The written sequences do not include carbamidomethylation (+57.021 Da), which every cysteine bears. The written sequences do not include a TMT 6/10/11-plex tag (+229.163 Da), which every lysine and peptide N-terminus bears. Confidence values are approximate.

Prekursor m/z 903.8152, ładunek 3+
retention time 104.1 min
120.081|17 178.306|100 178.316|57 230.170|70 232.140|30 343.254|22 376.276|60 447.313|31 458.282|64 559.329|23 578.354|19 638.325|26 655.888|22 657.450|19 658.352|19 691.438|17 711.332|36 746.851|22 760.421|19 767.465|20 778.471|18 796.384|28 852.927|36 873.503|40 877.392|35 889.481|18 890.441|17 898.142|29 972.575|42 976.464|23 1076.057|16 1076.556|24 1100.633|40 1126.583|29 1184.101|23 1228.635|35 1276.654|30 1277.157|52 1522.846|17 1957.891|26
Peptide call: LDTPNATMNPDAVLVQSLMAK, carrying a sodium ion in place of a proton (+21.982 Da) at an undetermined site
ID confidence: 0.40
Other possibilities: n/a
Annotated peaks:
230.170: tag ion
343.254: b1
376.276: y1
447.313: y2
458.282: b2
559.329: b3
578.354: y3
691.438: y4
778.471: y5
898.142: prec-NH3³⁺
1076.057: y18²⁺
1076.556: y18²⁺ M+1
1126.583: y19²⁺
1184.101: y20²⁺
1522.846: y12

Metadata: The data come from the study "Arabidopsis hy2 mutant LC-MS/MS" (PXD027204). Sample species: Arabidopsis thaliana. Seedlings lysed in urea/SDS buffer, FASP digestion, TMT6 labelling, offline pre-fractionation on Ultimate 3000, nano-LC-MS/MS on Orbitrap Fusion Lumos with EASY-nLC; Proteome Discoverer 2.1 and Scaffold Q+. Recorded for this sample: strain: Col-4; material: seedlings; genotype: wild type; medium: half-strength Murashige and Skoog, 1% sucrose, agar; fraction: 5. Digested with trypsin. Instrument = Orbitrap Fusion Lumos; fragmentation = HCD.